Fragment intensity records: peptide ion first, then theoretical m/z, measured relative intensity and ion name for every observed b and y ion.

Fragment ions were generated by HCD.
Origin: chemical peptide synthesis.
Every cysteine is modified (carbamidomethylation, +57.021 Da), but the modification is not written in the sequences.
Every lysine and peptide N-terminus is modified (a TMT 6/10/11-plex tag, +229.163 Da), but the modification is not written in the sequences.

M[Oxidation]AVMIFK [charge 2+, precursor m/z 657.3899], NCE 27
(376.276 67) [y1],
(377.206 63) [b1],
(384.238 20) [y4^2],
(448.243 36) [b2],
(523.344 100) [y2],
(547.311 69) [b3],
(636.428 61) [y3],
(678.352 37) [b4],
(767.469 81) [y4],
(791.436 28) [b5],
(866.537 30) [y5],
(937.574 43) [y6]

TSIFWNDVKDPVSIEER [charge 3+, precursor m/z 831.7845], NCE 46
(175.119 57) [y1],
(304.162 46) [y2],
(317.164 1) [y5^2],
(331.218 28) [b1],
(418.250 63) [b2],
(433.204 6) [y3],
(531.334 42) [b3],
(546.288 5) [y4],
(633.320 8) [y5],
(678.402 33) [b4],
(700.901 1) [y10^2],
(732.389 3) [y6],
(775.443 1) [b9^2],
(829.441 100) [y7],
(832.956 7) [b10^2],
(864.482 5) [b5],
(881.482 1) [b11^2],
(944.468 2) [y8],
(978.525 4) [b6],
(1093.552 11) [b7],
(1192.620 2) [b8]

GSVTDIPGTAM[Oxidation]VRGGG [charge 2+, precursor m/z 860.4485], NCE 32
(287.192 5) [b1],
(346.183 2) [y4],
(374.224 9) [b2],
(445.252 2) [y5],
(473.292 12) [b3],
(574.340 6) [b4],
(689.367 100) [b5],
(765.911 8) [b13^2],
(802.451 49) [b6],
(822.932 2) [b15^2],
(918.446 25) [y10],
(956.525 2) [b8],
(1031.530 22) [y11],
(1057.573 2) [b9],
(1128.610 2) [b10],
(1146.557 2) [y12],
(1247.605 4) [y13],
(1346.673 2) [y14]

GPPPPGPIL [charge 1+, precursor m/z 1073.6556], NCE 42
(245.186 2) [y2],
(287.192 100) [b1],
(342.239 9) [y3],
(384.244 75) [b2],
(399.260 5) [y4],
(481.297 6) [b3],
(496.313 24) [y5],
(593.366 68) [y6],
(690.419 11) [y7],
(732.424 2) [b6],
(787.471 2) [y8]

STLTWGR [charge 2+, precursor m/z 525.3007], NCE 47
(175.119 100) [y1],
(232.140 23) [y2],
(260.137 39) [y4^2],
(317.202 48) [b1],
(367.203 2) [y6^2],
(418.250 87) [b2],
(519.267 11) [y4],
(531.334 56) [b3],
(632.382 26) [b4],
(733.399 5) [y6]

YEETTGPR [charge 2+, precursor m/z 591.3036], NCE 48
(175.119 67) [y1],
(272.172 22) [y2],
(329.193 28) [y3],
(393.234 57) [b1],
(430.241 15) [y4],
(522.276 100) [b2],
(531.289 28) [y5],
(651.319 79) [b3],
(660.331 18) [y6],
(752.366 28) [b4],
(789.374 11) [y7],
(853.414 7) [b5],
(910.436 7) [b6]